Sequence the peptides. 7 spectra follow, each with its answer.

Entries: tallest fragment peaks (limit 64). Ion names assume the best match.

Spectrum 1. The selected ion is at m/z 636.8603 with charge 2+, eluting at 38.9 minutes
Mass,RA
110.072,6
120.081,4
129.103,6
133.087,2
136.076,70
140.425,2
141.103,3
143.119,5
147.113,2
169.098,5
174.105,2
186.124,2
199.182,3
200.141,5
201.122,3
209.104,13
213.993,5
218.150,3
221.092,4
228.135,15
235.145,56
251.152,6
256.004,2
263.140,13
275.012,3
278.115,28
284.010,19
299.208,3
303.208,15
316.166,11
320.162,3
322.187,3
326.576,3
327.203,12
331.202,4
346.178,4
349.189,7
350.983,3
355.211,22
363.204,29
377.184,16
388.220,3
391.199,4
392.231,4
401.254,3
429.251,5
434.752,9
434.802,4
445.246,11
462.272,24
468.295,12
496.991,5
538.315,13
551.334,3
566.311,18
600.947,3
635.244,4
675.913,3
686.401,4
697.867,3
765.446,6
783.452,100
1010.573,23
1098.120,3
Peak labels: 110.072 immonium H; 120.081 immonium F; 129.103 y1-H2O; 136.076 immonium Y; 141.103 int PA-CO; 147.113 y1; 169.098 int PA; 200.141 y2-H2O; 201.122 y2-NH3; 209.104 int HA; 218.150 y2; 221.092 int YG; 228.135 int GGI; 235.145 a2; 251.152 int IH; 263.140 b2; 278.115 int YGG; 316.166 int PAF; 320.162 b3; 322.187 int IHA; 349.189 a4; 355.211 y3; 377.184 b4; 391.199 int YGGI; 392.231 y7^2; 429.251 int IPAF; 468.295 y4; 566.311 int PAFIH; 686.401 y6; 783.452 y7; 1010.573 y10
Call: VYGGIPAFIHAK
Estimated probability: 99%
PTMs: none
Bonds covered: 9 of 11

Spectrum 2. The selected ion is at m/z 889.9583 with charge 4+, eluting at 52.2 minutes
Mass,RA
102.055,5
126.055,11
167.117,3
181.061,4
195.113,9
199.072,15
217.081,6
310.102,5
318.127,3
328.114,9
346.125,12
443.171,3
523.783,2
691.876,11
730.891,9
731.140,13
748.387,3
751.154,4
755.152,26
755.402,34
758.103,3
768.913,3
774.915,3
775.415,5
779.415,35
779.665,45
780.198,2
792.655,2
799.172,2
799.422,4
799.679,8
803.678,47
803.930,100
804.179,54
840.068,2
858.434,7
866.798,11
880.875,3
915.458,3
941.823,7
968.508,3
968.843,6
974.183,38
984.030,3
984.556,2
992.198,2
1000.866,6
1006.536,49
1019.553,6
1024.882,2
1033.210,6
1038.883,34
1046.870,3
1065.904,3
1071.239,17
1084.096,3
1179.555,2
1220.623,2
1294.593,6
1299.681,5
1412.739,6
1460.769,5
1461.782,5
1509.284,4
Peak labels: 102.055 a1; 199.072 b2-H2O; 217.081 b2; 318.127 a3; 328.114 b3-H2O; 346.125 b3; 443.171 b4; 691.876 y12^2; 803.678 y30^4; 803.930 y30^4 isotope; 804.179 y30^4 2nd isotope; 866.798 y24^3; 941.823 y26^3; 974.183 y27^3; 984.030 y18^2; 1006.536 y28^3; 1019.553 y19^2; 1038.883 y29^3; 1071.239 y30^3; 1299.681 y24^2; 1460.769 y27^2; 1509.284 y28^2
Call: [Acetyl]-SSEPPPPPQPPTHQASVGLLDTPRSRERSPSPL
Estimated probability: 90%
PTMs: acetylation on the N-terminus
Bonds covered: 10 of 32

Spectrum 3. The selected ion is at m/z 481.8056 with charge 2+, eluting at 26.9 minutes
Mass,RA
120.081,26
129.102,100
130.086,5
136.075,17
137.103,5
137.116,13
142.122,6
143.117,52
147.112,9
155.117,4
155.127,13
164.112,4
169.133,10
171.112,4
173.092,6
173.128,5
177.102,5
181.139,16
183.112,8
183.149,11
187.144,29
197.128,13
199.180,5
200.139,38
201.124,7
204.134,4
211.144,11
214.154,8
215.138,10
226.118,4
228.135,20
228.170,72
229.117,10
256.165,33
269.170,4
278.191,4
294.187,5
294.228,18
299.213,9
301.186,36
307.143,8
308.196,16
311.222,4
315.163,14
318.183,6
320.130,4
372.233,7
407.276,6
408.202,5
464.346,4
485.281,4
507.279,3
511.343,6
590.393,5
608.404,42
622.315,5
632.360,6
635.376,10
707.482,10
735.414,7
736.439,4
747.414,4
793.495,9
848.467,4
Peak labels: 129.102 a1; 130.086 y1-NH3; 147.112 y1; 204.134 y2; 228.170 a2; 256.165 b2; 301.186 y3; 308.196 int PPL
Call: [Carbamyl]-IVVPPLPGK
Estimated probability: 95%
PTMs: carbamylation on the N-terminus
Bonds covered: 4 of 8

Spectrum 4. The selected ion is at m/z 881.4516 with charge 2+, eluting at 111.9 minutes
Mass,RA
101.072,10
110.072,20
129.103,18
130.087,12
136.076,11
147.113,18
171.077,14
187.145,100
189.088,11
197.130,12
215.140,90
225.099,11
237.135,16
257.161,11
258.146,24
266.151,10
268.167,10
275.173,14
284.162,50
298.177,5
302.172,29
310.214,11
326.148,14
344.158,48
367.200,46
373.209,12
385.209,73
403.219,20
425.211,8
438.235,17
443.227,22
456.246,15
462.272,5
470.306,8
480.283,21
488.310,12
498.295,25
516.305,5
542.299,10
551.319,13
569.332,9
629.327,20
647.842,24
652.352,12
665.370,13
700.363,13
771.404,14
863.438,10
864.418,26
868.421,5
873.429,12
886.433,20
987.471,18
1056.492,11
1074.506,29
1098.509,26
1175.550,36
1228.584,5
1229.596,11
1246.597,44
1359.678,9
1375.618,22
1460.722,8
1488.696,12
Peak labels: 110.072 immonium H; 187.145 a2; 189.088 y2-H2O; 197.130 b2-H2O; 215.140 b2; 225.099 int HS; 237.135 int VH; 258.146 int ASV; 284.162 b3-H2O; 302.172 b3; 326.148 y3-H2O; 344.158 y3; 373.209 int STIA; 385.209 b4-H2O; 403.219 b4; 425.211 y4-H2O; 443.227 y4; 488.310 a5; 498.295 b5-H2O; 516.305 b5; 542.299 y5; 569.332 b6-H2O; 629.327 y6; 700.363 y7; 771.404 y8; 868.421 y9-H2O; 886.433 y9; 987.471 y10; 1056.492 y11-H2O; 1074.506 y11; 1175.550 y12; 1228.584 y13-H2O; 1246.597 y13; 1359.678 y14; 1460.722 y15
Call: TLSTIATSTDAASVVHST
Estimated probability: 99%
PTMs: none
Bonds covered: 14 of 17

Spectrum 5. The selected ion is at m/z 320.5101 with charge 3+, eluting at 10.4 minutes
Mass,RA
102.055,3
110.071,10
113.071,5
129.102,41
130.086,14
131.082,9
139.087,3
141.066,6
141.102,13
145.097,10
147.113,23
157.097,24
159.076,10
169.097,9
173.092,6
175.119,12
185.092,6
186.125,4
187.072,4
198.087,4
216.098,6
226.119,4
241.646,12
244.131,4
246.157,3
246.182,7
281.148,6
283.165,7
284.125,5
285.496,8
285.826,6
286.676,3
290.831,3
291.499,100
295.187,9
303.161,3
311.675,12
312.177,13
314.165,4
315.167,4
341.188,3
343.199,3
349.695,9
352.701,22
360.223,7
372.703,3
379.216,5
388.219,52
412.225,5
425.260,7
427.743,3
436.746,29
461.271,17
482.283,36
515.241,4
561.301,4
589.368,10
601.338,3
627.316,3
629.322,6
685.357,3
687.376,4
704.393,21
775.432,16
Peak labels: 129.102 y1-H2O; 130.086 y1-NH3; 147.113 y1; 157.097 a2; 185.092 b2; 246.182 y2; 284.125 int PAD; 286.676 y5-NH3^2; 291.499 y8^3; 295.187 y5^2; 315.167 int ADK; 343.199 y3-NH3; 352.701 y6^2; 360.223 y3; 379.216 y7-H2O^2; 388.219 y7^2; 427.743 y8-H2O^2; 436.746 y8^2; 461.271 y4; 589.368 y5; 704.393 y6; 775.432 y7
Call: SPADKTNVK
Estimated probability: 99%
PTMs: none
Bonds covered: 8 of 8

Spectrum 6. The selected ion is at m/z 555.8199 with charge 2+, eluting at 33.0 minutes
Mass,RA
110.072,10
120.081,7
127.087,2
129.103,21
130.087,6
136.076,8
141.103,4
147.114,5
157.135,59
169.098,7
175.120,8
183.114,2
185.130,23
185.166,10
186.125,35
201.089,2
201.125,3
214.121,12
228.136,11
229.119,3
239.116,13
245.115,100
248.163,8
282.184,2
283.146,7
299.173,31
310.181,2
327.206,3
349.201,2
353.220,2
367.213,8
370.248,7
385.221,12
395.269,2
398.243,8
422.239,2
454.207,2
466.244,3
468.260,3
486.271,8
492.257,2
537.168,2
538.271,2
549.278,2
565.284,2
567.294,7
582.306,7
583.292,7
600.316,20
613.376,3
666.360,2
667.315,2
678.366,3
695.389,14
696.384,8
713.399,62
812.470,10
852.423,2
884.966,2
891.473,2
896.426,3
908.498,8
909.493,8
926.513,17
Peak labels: 110.072 immonium H; 129.103 y1-H2O; 130.087 y1-NH3; 147.114 y1; 157.135 a2; 185.130 b2; 186.125 int NV-CO; 214.121 int NV; 228.136 int LN; 239.116 int TH; 248.163 y2; 299.173 b3; 327.206 int LNV; 367.213 y3-H2O; 370.248 a4; 385.221 y3; 398.243 b4; 454.207 int NTHT; 466.244 int INTH; 468.260 y4-H2O; 486.271 y4; 582.306 y5-H2O; 583.292 y5-NH3; 600.316 y5; 695.389 y6-H2O; 713.399 y6; 812.470 y7; 908.498 y8-H2O; 909.493 y8-NH3; 926.513 y8
Call: ALNVINTHTK
Estimated probability: 99%
PTMs: none
Bonds covered: 8 of 9

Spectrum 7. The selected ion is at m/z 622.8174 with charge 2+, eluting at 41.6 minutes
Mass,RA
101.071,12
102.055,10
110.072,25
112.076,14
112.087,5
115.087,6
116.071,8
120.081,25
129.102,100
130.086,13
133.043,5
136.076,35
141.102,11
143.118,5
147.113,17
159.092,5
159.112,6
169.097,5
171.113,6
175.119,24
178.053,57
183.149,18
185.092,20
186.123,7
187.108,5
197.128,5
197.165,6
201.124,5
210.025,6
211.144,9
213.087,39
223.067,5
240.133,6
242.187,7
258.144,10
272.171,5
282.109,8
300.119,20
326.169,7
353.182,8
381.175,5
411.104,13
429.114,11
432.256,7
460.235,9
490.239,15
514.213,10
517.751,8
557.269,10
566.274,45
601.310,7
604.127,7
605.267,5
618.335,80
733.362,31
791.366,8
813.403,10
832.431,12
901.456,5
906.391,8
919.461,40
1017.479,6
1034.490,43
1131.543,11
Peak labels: 102.055 immonium E; 112.087 immonium R-NH3; 129.102 y1-H2O; 130.086 y1-NH3; 147.113 y1; 159.092 immonium W; 183.149 a2; 211.144 b2; 258.144 y2-H2O; 282.109 int PDS-H2O; 300.119 int PDS; 326.169 b3; 432.256 y3; 460.235 y7^2; 514.213 int PDSVD; 517.751 y8^2; 557.269 y9-H2O^2; 566.274 y9^2; 601.310 y4-NH3; 618.335 y4; 733.362 y5; 832.431 y6; 901.456 y7-H2O; 919.461 y7; 1034.490 y8; 1131.543 y9
Call: LPDSVDWREK
Estimated probability: 99%
PTMs: none
Bonds covered: 8 of 9

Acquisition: The sample is from Homo sapiens. Dissociation method: HCD.